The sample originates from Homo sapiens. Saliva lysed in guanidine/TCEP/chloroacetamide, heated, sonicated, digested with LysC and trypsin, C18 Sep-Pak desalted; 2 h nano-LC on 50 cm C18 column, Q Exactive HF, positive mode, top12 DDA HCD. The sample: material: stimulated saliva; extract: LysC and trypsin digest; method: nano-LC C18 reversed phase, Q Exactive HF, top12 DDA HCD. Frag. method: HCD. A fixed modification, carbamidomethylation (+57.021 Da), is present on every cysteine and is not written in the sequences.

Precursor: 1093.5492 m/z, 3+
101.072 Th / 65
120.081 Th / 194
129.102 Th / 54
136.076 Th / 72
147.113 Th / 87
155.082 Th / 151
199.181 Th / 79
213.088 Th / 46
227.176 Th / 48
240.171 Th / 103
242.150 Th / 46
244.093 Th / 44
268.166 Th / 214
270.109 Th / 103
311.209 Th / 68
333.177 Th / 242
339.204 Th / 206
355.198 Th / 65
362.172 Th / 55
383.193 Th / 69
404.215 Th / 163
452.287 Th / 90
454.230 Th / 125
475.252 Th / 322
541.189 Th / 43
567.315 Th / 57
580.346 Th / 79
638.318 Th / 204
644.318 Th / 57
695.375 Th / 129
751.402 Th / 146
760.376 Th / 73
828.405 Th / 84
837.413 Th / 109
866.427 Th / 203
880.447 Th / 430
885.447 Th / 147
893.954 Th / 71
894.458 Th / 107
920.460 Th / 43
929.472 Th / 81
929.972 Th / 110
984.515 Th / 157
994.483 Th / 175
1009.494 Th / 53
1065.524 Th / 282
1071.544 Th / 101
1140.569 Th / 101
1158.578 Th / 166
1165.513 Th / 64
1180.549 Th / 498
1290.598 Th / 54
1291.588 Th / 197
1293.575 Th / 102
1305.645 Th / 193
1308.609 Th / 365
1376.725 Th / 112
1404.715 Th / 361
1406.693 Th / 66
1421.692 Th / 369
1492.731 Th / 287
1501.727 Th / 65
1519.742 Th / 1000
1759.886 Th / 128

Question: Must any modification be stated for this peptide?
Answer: No modifications to list.

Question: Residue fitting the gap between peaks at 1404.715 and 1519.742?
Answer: The residue matching the gap of 115.027 is aspartate (D), residue mass 115.027.

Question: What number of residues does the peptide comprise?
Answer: Number of residues: 31.

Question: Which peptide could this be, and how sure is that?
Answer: LLQGSRDDVSSFVDPGLALQDAQDLYAAGEK
Certainty: 99%

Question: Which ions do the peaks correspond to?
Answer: 1519.74 -> b(14); 1180.55 -> y(11); 880.45 -> y(17)++; 1421.69 -> y(13); 1308.61 -> y(12); 1404.72 -> b(13); 475.25 -> y(5); 1492.73 -> y(14); 1065.52 -> y(10); 333.18 -> y(3); 268.17 -> int(PGL); 339.20 -> int(PGLA); 638.32 -> y(6); 866.43 -> y(8); 1291.59 -> y(12)-NH3; 120.08 -> imm(F); 1305.65 -> b(12); 994.48 -> y(9); 1158.58 -> b(11); 404.22 -> y(4); 984.52 -> b(9); 155.08 -> int(PG); 885.45 -> b(8); 751.40 -> y(7); 1759.89 -> y(17); 1376.73 -> a(13); 929.97 -> b(18)++ isotope; 837.41 -> b(16)++; 894.46 -> b(17)++ isotope; 270.11 -> int(DPG); 1140.57 -> b(11)-H2O; 1071.54 -> b(10); 452.29 -> int(PGLAL); 147.11 -> y(1); 828.41 -> b(16)-H2O++; 929.47 -> b(18)++; 199.18 -> a(2); 580.35 -> int(PGLALQ); 760.38 -> b(14)++; 136.08 -> imm(Y); 893.95 -> b(17)++; 383.19 -> int(DPGL); 101.07 -> imm(Q); 1501.73 -> b(14)-H2O; 644.32 -> b(12)-H2O++; 362.17 -> int(FVD); 1290.60 -> y(12)-H2O; 129.10 -> y(1)-H2O; 227.18 -> b(2); 213.09 -> int(DP); 242.15 -> int(LQ); 244.09 -> int(QD); 920.46 -> b(18)-H2O++

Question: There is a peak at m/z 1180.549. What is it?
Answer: It is y(11) at m/z 1180.549: the last 11 residues (DAQDLYAAGEK), charge 1+.

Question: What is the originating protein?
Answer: Annexin A8 (ANXA8, P13928), residues 162 to 192.